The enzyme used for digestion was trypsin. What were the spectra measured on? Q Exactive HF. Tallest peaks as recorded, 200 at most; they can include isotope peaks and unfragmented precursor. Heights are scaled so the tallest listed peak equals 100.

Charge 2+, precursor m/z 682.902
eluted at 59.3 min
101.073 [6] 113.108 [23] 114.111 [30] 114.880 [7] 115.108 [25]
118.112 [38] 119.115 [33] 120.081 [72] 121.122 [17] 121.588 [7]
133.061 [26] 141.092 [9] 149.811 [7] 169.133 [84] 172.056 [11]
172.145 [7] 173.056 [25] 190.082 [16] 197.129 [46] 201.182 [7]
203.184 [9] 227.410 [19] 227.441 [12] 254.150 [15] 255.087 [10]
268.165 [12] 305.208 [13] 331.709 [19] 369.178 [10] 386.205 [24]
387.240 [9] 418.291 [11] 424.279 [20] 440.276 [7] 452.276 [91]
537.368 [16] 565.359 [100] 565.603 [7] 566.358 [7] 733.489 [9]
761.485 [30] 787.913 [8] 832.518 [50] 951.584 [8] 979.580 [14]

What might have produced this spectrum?
[+304.2054]-FLPVAFPVGN
Probability correct: 90%

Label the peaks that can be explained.
- 565.359: b2
- 452.276: b1
- 169.133: internal PV-CO
- 832.518: b5
- 197.129: internal PV
- 118.112: tag reporter
- 119.115: tag reporter
- 114.111: tag reporter
- 761.485: b4
- 133.061: y1
- 115.108: tag reporter
- 173.056: y2-NH3
- 386.205: y4
- 113.108: tag reporter
- 424.279: a1
- 121.122: tag reporter
- 537.368: a2
- 190.082: y2
- 254.150: internal PVG
- 979.580: b6
- 268.165: internal PVA
- 369.178: y4-NH3
- 733.489: a4
- 566.358: b2 M+1